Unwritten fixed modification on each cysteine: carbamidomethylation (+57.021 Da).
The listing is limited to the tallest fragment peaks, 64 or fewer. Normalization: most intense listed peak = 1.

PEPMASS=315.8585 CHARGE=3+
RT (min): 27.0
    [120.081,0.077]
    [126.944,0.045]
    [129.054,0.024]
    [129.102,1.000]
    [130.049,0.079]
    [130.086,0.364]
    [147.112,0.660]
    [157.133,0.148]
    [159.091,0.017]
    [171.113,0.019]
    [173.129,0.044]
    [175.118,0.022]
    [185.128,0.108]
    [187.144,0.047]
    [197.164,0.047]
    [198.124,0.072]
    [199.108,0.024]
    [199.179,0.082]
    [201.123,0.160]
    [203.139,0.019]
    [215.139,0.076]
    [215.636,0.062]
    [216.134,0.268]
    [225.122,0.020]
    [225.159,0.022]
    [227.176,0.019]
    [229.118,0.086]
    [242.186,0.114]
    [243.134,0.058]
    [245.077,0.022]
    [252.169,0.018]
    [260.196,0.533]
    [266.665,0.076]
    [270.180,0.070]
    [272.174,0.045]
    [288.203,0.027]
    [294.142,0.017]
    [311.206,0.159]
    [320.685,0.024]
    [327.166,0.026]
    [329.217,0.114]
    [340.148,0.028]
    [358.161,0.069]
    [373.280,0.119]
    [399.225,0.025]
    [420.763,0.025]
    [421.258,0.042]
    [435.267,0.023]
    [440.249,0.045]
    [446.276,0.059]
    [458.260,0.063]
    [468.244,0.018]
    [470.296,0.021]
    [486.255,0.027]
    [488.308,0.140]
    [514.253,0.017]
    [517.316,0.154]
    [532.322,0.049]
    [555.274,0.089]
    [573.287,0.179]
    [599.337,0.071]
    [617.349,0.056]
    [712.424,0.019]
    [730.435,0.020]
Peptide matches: {"SKLEDLLK": "99%"}
Elemental formula: C42H76N10O14; Calculated mass: 944.5542 Da; Share of listed intensity explained: 78%; Bond coverage: 6 of 7; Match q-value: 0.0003; Protein match: Glycine--tRNA ligase (GARS, A0A2B4RUV7); Taxon: Stylophora pistillata; Measured neutral mass: 944.554 Da
Annotated peaks:
    [120.081,0.077] ?
    [126.944,0.045] ?
    [129.054,0.024] ?
    [129.102,1.000] y1-H2O
    [130.049,0.079] ?
    [130.086,0.364] y1-NH3
    [147.112,0.660] y1
    [157.133,0.148] ?
    [159.091,0.017] ?
    [171.113,0.019] ?
    [173.129,0.044] ?
    [175.118,0.022] ?
    [185.128,0.108] ?
    [187.144,0.047] y3^2+
    [197.164,0.047] ?
    [198.124,0.072] b2-H2O
    [199.108,0.024] b2-NH3
    [199.179,0.082] LL-CO internal
    [201.123,0.160] DL-CO internal
    [203.139,0.019] ?
    [215.139,0.076] LE-CO internal
    [215.636,0.062] ?
    [216.134,0.268] b2
    [225.122,0.020] LE-H2O internal
    [225.159,0.022] ?
    [227.176,0.019] LL internal
    [229.118,0.086] DL internal
    [242.186,0.114] y2-H2O
    [243.134,0.058] LE internal
    [245.077,0.022] ED internal
    [252.169,0.018] ?
    [260.196,0.533] y2
    [266.665,0.076] ?
    [270.180,0.070] ?
    [272.174,0.045] ?
    [288.203,0.027] ?
    [294.142,0.017] ?
    [311.206,0.159] b3-H2O
    [320.685,0.024] ?
    [327.166,0.026] ?
    [329.217,0.114] b3
    [340.148,0.028] LED-H2O internal
    [358.161,0.069] LED internal
    [373.280,0.119] y3
    [399.225,0.025] ?
    [420.763,0.025] y7-H2O^2+
    [421.258,0.042] y7-NH3^2+
    [435.267,0.023] ?
    [440.249,0.045] b4-H2O
    [446.276,0.059] ?
    [458.260,0.063] b4
    [468.244,0.018] ?
    [470.296,0.021] y4-H2O
    [486.255,0.027] KLED internal
    [488.308,0.140] y4
    [514.253,0.017] ?
    [517.316,0.154] ?
    [532.322,0.049] ?
    [555.274,0.089] b5-H2O
    [573.287,0.179] b5
    [599.337,0.071] y5-H2O
    [617.349,0.056] y5
    [712.424,0.019] y6-H2O
    [730.435,0.020] y6

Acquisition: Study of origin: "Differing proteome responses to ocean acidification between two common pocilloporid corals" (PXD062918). Species sampled: Stylophora pistillata. Sample conditions: material: whole body tissue; treatment: seawater pCO2 ~940 ppm; time: 62 days; medium: seawater at 28 C; method: Q Exactive HF, label-free. Proteins were cut into peptides with trypsin. Fragmentation was carried out by HCD.